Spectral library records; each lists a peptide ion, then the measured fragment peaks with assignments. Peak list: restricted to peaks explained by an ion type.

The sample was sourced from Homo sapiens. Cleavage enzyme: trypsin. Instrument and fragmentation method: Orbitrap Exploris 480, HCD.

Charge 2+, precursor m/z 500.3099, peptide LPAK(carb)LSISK
129.102 18 y1-H2O
130.086 8 y1-NH3
147.112 19 y1
183.149 12 a2
211.143 13 b2
216.134 5 y2-H2O
234.143 14 y2
282.181 5 b3
340.198 5 int PAK(carb)
347.227 3 y3
434.262 6 y4
435.257 39 y8-NH3^2
443.769 100 y8^2
453.281 5 b4
491.799 7 parent-NH3^2
547.341 17 y5
566.364 2 b5
635.383 4 b6-H2O
701.418 5 y6-NH3
718.437 7 y6
748.471 2 b7-H2O
772.454 10 y7-NH3
789.481 21 y7
869.503 6 y8-NH3
886.533 21 y8
ID confidence: 90%